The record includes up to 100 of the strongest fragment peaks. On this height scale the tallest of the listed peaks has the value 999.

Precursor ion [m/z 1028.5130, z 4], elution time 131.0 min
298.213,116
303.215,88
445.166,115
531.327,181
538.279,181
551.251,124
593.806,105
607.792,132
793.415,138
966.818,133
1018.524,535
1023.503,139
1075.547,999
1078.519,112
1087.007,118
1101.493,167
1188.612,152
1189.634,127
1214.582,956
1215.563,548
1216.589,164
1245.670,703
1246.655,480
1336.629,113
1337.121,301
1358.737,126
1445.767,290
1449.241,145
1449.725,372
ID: SGNADVYKHEIPGGQYTNLQFQAFSLGLGPQFDEVKR (probable, 90%)
PTMs: none; Formula: C185H276N50O57; Calculated mass: 4110.0235 Da; Precursor mass error: -0.2 ppm; Share of listed intensity explained: 72%; Bond coverage: 12 of 36; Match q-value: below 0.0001; Protein: Pyruvate carboxylase 1 (pyc-1, O17732); Location: 852-888; Neutral mass: 4110.023 Da
Ion assignments:
mz,ion
303.215,y2
445.166,b5
531.327,y4
538.279,y9 2+
551.251,b10 2+
607.792,b11 2+
793.415,y6
1018.524,y8
1075.547,y9
1078.519,b20-NH3 2+
1087.007,b20 2+
1101.493,b10
1214.582,b11
1215.563,b22-H2O 2+
1245.670,y11
1358.737,y12
1445.767,y13
1449.241,y26 2+

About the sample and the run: The sample was taken from Caenorhabditis elegans. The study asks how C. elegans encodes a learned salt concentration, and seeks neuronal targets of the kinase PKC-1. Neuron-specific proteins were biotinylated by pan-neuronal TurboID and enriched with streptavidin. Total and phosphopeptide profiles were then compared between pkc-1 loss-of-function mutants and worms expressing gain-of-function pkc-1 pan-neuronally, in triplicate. The sample: material: whole animals, neuronal proteins labelled by TurboID; genotype: pan-neuronal pkc-1(A160E) gain of function; pan-neuronal TurboID; time: young adult; extract: streptavidin-enriched proteins, total peptides. Protein cleavage by trypsin. MS/MS on Q Exactive HF, fragmentation by HCD.